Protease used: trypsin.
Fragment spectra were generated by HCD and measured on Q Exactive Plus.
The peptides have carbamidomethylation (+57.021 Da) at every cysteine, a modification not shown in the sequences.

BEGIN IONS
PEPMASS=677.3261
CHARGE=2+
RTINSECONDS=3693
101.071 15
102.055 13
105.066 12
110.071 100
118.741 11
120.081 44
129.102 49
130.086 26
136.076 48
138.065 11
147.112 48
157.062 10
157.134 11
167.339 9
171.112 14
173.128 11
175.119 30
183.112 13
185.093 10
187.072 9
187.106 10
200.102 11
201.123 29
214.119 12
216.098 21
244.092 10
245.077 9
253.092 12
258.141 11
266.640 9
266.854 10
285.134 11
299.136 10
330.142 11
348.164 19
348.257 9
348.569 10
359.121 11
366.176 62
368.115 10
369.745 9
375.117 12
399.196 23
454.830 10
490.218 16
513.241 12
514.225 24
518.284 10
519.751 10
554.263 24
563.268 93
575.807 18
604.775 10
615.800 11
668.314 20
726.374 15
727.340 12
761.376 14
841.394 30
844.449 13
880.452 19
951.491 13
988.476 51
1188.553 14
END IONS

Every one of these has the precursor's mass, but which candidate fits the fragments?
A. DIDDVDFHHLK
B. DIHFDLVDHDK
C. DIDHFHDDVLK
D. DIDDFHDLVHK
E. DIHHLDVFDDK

Choice B, DIHFDLVDHDK. Matched b and y ions per candidate: 2 for A, 9 for B, 3 for C, 2 for D and 4 for E.

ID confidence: 0.99
Explained peaks:
110.071: immonium H
563.268: y9++
366.176: b3
988.476: y8
129.102: y1-H2O
147.112: y1
120.081: immonium F
841.394: y7
201.123: a2
130.086: y1-NH3
554.263: y9-H2O++
514.225: y4
399.196: y3
668.314: prec-H2O++
348.164: b3-H2O
726.374: y6
253.092: DH internal
513.241: b4
285.134: HF internal